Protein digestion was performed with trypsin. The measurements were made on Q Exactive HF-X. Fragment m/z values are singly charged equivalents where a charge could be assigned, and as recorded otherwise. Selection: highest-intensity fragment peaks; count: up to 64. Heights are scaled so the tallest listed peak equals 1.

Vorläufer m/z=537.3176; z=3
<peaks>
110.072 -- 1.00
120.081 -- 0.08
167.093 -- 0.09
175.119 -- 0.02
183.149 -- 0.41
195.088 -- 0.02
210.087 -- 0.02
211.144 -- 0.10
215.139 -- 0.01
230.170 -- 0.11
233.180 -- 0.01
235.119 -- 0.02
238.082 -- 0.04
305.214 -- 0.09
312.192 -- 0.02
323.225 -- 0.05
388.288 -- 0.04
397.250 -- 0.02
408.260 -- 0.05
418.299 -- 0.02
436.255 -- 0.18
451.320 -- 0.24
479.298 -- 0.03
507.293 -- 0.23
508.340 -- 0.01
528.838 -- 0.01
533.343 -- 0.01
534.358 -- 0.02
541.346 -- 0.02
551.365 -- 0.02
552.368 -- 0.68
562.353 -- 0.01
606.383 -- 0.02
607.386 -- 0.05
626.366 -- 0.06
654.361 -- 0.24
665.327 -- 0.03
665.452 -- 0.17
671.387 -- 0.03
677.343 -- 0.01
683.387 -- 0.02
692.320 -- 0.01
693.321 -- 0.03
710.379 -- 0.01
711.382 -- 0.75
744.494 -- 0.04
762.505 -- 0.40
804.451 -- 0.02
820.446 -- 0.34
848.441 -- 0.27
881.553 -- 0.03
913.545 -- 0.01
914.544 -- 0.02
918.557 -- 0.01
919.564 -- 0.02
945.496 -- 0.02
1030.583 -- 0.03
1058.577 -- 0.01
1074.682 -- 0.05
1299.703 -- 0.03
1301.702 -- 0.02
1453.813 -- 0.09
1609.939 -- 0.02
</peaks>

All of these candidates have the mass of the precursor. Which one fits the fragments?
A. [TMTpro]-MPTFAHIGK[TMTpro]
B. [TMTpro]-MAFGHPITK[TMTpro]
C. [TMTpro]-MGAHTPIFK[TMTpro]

Best fit: B
Series b and y, matched ions: 3 for A, 11 for B and 2 for C.

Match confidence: 99%
Interpreted peaks: 110.07: Imm-H | 120.08: Imm-F | 167.09: int(GH-CO) | 183.15: int(PI-CO) | 195.09: int(GH) | 211.14: int(PI) | 215.14: int(IT) | 235.12: int(HP) | 305.21: tag ion | 312.19: int(PIT) | 408.26: a1 | 436.26: b1 | 451.32: y1 | 479.30: a2 | 507.29: b2 | 534.36: y2-H2O | 552.37: y2 | 626.37: a3 | 654.36: b3 | 665.45: y3 | 683.39: a4 | 711.38: b4 | 744.49: y4-H2O | 762.51: y4 | 820.45: a5 | 848.44: b5 | 881.55: y5-H2O | 945.50: b6 | 1030.58: a7 | 1058.58: b7 | 1609.94: p